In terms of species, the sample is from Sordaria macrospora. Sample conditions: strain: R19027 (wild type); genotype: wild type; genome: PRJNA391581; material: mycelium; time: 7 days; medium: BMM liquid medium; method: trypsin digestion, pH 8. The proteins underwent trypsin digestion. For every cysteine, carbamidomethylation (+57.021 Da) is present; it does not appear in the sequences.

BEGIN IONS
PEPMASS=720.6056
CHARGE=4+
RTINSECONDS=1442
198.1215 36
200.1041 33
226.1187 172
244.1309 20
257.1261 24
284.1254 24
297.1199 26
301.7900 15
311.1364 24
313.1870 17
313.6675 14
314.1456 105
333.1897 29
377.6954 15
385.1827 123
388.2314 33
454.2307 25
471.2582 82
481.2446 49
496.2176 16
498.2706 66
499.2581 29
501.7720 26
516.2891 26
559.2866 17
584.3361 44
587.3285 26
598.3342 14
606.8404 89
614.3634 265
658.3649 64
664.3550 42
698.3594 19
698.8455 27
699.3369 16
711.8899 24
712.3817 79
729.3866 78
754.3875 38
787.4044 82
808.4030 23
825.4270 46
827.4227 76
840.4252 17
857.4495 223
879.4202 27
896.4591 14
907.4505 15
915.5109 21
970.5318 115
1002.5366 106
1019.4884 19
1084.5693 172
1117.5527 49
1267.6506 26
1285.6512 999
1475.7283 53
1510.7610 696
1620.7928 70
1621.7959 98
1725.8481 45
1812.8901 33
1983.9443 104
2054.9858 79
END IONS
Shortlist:
1. NAQAIQQAAGNSSQPQPADSKEAAQAAAR (confidence 99%)
Formula: C116H191N41O45
Explained intensity: 68%
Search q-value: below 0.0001
Protein match: non-specific serine/threonine protein kinase (SMACR_01363, A0A8S8ZYD9)
Protein's organism: Sordaria macrospora
Precursor neutral mass: 2878.393 Da
Order taken from the database: N1-Q3, G10-N11, S13-Q14, P15-Q16, P17-A18, A26-R29
Matched peaks:
y4 388.23
y5 516.29
y6 587.33
y7 658.36
y8 787.40
y9 915.51
y10 1002.54
y10++ 501.77
y11 1117.55
y11++ 559.29
y13 1285.65
y15 1510.76
y17 1725.85
y18 1812.89
y20 1983.94
y21 2054.99
b3 314.15
b4 385.18
b5 498.27
b7 754.39
b8 825.43
b9 896.46
y5-NH3 499.26
y13-H2O 1267.65
y14-H2O++ 698.36
y14-NH3++ 698.85
y16-H2O 1620.79
y16-NH3 1621.80
y21-NH3++ 1019.49
b3-NH3 297.12
b5-NH3 481.24
b8-NH3 808.40
int. AQ 200.10
int. QP 226.12
int. QQ 257.13
int. PAD 284.13
int. QAI 313.19